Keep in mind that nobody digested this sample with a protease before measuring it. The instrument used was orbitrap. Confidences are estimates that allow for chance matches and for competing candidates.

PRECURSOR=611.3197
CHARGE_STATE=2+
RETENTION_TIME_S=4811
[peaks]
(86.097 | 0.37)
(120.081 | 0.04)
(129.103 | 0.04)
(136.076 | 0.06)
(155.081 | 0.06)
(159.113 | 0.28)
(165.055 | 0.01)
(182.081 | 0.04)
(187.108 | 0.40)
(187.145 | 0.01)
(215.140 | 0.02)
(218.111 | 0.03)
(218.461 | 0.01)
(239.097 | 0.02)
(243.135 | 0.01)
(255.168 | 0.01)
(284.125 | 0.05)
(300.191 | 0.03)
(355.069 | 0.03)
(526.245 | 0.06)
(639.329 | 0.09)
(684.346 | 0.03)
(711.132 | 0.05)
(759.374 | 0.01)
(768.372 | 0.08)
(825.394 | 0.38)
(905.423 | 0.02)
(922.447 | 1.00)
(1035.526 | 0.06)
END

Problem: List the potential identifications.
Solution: SVLPGELMRGY
ID confidence: 0.99

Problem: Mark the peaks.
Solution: 182.081 y1 +Y, 526.245 y4 +MRG, 639.329 y5 +L, 768.372 y6 +E, 825.394 y7 +G, 922.447 y8 +P, 1035.526 y9 +L, 187.108 b2 +SV, 300.191 b3 +L, 905.423 y8-NH3, 159.113 a2, 155.081 internal PG, 215.140 internal EL-CO, 243.135 internal EL, 284.125 internal PGE, 684.346 internal PGELMR, 86.097 immonium L/I, 136.076 immonium Y

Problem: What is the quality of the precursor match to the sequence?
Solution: The calculated m/z comes out at 611.3184, for an error of +2.0 ppm.

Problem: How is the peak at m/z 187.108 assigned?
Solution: m/z 187.108 is assigned as b2, that is, the first 2 residues (SV), charge 1+.